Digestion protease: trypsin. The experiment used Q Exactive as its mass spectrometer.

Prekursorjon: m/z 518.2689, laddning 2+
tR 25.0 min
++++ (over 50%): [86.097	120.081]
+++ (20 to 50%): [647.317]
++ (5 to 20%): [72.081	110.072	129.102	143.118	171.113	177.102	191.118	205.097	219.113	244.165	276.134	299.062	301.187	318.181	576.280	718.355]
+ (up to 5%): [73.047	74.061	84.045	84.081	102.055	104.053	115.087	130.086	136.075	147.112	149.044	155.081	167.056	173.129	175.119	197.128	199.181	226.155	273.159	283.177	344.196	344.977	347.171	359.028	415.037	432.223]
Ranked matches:
- LGFAAGSMGPK | 99%
Mods: none
Matched intensity: 85%
Observed mass: 1034.523 Da
Residues the ladder does not order: L1-G2, G6-S7
Fragment matches: 147.112 (y(1)), 244.165 (y(2)), 301.187 (y(3)), 432.223 (y(4)), 576.280 (y(6)), 647.317 (y(7)), 718.355 (y(8)), 171.113 (b(2)), 318.181 (b(3)), 129.102 (y(1)-H2O), 130.086 (y(1)-NH3), 226.155 (y(2)-H2O), 283.177 (y(3)-H2O), 143.118 (a(2)), 155.081 (GP internal), 177.102 (GF-CO internal), 191.118 (FA-CO internal), 205.097 (GF internal), 219.113 (FA internal), 276.134 (GFA internal), 347.171 (GFAA internal), 84.081 (immonium K-NH3), 86.097 (immonium L/I), 104.053 (immonium M), 120.081 (immonium F)